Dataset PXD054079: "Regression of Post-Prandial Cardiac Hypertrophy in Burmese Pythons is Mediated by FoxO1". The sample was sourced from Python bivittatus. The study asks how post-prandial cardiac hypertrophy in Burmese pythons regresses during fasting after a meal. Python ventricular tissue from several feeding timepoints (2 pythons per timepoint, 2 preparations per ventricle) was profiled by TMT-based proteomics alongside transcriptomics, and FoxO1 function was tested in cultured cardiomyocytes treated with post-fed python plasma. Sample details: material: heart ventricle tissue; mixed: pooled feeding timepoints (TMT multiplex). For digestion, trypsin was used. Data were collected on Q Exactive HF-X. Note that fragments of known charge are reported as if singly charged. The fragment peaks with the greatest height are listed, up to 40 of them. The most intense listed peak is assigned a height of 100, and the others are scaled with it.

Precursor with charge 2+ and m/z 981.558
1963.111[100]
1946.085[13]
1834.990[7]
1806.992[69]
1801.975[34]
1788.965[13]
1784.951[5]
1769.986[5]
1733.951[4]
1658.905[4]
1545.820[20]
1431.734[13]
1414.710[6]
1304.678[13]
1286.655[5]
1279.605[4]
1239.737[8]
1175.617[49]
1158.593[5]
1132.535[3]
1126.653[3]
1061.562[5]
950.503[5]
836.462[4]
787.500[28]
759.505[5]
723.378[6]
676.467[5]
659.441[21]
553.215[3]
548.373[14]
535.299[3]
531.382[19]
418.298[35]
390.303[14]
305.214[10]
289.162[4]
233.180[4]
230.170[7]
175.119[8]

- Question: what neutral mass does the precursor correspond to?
  In daltons, 1961.101, from (m/z − 1.00728) × 2.

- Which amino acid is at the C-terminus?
  R (arginine).

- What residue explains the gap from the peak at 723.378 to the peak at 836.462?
  The residue mass of leucine or isoleucine (L/I) is 113.084, which matches the gap of 113.084.

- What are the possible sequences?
  (+304.21)-LLQQPQNLSTFVNR 0.99

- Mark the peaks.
  y1 = 175.119; y2 = 289.162; tag ion = 305.214; a1 = 390.303; b1 = 418.298; b2 = 531.382; y4 = 535.299; b3 = 659.441; y6 = 723.378; a4 = 759.505; b4 = 787.500; y7 = 836.462; y8 = 950.503; b7 = 1126.653; y10-NH3 = 1158.593; y10 = 1175.617; b8 = 1239.737; y11-NH3 = 1286.655; y12-NH3 = 1414.710; y12 = 1431.734; b13-H2O = 1769.986

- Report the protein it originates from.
  4-aminobutyrate aminotransferase, mitochondrial (ABAT, A0A9F2R4H2), residues 119 to 132.